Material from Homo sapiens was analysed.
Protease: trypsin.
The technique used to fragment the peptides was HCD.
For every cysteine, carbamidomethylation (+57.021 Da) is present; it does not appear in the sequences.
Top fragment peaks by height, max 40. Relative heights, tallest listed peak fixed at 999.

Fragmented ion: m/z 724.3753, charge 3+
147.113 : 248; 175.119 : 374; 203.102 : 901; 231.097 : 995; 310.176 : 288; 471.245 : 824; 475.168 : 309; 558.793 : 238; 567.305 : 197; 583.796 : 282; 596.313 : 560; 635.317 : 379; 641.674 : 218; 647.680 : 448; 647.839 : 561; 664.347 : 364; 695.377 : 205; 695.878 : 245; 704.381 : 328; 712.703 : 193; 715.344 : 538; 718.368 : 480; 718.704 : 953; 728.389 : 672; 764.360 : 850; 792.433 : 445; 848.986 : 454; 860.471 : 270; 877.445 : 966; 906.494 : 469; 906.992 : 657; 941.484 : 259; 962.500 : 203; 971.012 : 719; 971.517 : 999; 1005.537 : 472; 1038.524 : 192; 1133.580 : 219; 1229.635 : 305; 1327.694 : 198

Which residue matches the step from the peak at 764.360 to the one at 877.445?
The step is 113.085; leucine or isoleucine (L/I) has residue mass 113.084 and matches it.

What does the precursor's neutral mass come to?
Computed: 2170.104 Da. Method: (m/z − 1.00728) × 3.

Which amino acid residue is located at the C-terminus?
That is arginine (R).

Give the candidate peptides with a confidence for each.
TEEDLKKGHQKLEEMVTR (confidence 0.99)

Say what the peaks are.
y1	175.119
y5	635.317
y6	764.360
y7	877.445
y8	1005.537
y9	1133.580
y9^2+	567.305
y11	1327.694
y11^2+	664.347
y12^2+	728.389
y13^2+	792.433
y14^2+	848.986
y15^2+	906.494
y16^2+	971.012
y16^3+	647.680
b2	231.097
b4	475.168
b9	1038.524
b10^2+	583.796
b11^2+	647.839
b12^2+	704.381
y9-NH3^2+	558.793
y16-NH3^2+	962.500
b12-H2O^2+	695.377
b12-NH3^2+	695.878
a2	203.102
precursor-H2O^3+	718.368
precursor-NH3^3+	718.704
y15^2+ 13C	906.992
y16^2+ 13C	971.517